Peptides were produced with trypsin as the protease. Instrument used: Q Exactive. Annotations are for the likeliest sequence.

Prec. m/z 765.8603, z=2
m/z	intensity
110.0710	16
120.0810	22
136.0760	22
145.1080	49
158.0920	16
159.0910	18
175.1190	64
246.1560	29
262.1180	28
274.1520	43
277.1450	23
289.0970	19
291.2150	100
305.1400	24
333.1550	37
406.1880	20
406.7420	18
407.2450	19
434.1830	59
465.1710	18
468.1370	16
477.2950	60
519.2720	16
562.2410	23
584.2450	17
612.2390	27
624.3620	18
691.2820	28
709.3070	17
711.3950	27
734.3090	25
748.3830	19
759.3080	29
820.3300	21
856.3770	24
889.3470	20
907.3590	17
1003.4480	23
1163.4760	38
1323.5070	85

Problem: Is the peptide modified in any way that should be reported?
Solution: Yes. To be listed: an iTRAQ 4-plex tag on the N-terminus, carbamidomethylation on C2 and an iTRAQ 4-plex tag on K9.

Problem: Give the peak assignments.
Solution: y1 +K[+144.1021] at 291.2150 | y2 +W at 477.2950 | y3 +F at 624.3620 | y4 +S at 711.3950 | b1 +[+144.1021]-E at 274.1520 | b2 +C[+57.0215] at 434.1830 | b3 +Q at 562.2410 | b4 +E at 691.2820 | b5 +E at 820.3300 | b6 +S at 907.3590 | b6-18 at 889.3470 | a1 at 246.1560 | a2 at 406.1880 | internal-C[+57.0215]Q at 289.0970 | Imm-F at 120.0810 | Imm-W at 159.0910 | tag ion at 145.1080

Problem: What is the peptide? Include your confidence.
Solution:
* [+144.1021]-EC[+57.0215]QEESFWK[+144.1021], probability 0.99

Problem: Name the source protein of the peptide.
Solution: OCIA domain-containing protein 2 (Ociad2, Q9D8W7), residues 45 to 53.

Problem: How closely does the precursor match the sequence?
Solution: Theoretical m/z 765.8605; mass error -0.2 ppm.